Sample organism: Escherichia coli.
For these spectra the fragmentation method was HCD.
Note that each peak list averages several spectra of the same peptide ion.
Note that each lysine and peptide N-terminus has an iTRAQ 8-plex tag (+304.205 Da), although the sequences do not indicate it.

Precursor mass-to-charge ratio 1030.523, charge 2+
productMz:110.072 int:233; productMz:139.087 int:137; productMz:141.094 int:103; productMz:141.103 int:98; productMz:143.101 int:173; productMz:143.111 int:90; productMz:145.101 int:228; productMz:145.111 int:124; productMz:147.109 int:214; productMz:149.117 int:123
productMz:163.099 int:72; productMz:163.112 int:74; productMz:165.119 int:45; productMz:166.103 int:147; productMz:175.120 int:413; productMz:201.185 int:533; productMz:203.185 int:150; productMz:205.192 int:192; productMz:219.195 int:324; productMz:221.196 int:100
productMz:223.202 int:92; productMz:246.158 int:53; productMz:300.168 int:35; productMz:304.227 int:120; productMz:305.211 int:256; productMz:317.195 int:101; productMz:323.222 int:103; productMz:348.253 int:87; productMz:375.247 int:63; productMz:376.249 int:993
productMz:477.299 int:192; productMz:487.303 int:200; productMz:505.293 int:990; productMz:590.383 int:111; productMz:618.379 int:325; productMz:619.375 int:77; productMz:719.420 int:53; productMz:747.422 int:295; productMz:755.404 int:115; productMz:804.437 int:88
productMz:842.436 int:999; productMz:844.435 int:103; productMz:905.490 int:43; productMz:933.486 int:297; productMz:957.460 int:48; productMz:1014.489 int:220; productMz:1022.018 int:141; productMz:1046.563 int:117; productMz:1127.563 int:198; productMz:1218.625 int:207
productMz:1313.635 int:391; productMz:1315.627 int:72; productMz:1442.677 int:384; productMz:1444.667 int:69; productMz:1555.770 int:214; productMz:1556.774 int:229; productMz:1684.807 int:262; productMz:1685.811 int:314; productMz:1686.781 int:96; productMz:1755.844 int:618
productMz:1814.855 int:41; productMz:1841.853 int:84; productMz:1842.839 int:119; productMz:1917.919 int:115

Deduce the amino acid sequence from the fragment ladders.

Taking the precursor at m/z 1030.523 with its charge of 2+, we get a neutral mass of 2059.031 Da.

y ladder from the C-terminus, baseline water + proton = 19.018:
y1 175.120: +156.102 = R
y2 246.158: +71.038 = A
y3 317.195: +71.037 = A
y5 487.303: +170.108 = perhaps A + V, or G + L/I (order unknown)
y7 755.404: +268.101 = perhaps H + M (order unknown)
y8 842.436: +87.032 = S
y9 957.460: +115.024 = D
y10 1014.489: +57.029 = G
y11 1127.563: +113.074 = L/I
y? 1313.635: +186.072 = perhaps W, or A + D, or E + G (order unknown)
y? 1555.770: +242.135 = perhaps E + L/I (order unknown)
y? 1684.807: +129.037 = E
Between the last y ion and the whole peptide (MH+): 375.23 = A with the terminal +304.21

Beginning at a proton (1.007), read the b ions from the N-terminus:
b1 376.249: +375.242 = A with the terminal +304.21
b2 505.293: +129.044 = E
b3 618.379: +113.086 = L/I
b4 747.422: +129.043 = E
b5 804.437: +57.015 = G
b6 933.486: +129.049 = E
b7 1046.563: +113.077 = L/I
b9 1218.625: +172.062 = perhaps D + G (order unknown)

From these steps alone: AELEGELGDS[268.101][170.108]AAR. Mass does not tell L from I, so L stands for either.

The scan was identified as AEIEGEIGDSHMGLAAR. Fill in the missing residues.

268.101 = HM (calculated 268.099)
170.108 = GL (calculated 170.106)
Its calculated mass is 2059.031 Da, and the precursor gives 2059.031.

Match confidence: very strong, 99%
Peak identities: {"y1": 175.120, "y2": 246.158, "y3": 317.195, "y5": 487.303, "y7": 755.404, "y8": 842.436, "y9": 957.460, "y10": 1014.489, "y11": 1127.563, "y13": 1313.635, "y15": 1555.770, "y16": 1684.807, "b1": 376.249, "b2": 505.293, "b3": 618.379, "b4": 747.422, "b5": 804.437, "b6": 933.486, "b7": 1046.563, "b9": 1218.625, "y3-NH3": 300.168, "a1": 348.253, "a2": 477.299, "a3": 590.383, "a4": 719.420, "a6": 905.490, "precursor-NH3(2+)": 1022.018, "immonium H": 110.072, "tag ion": 305.211, "b3 M+1": 619.375, "y15 M+1": 1556.774, "y16 M+1": 1685.811}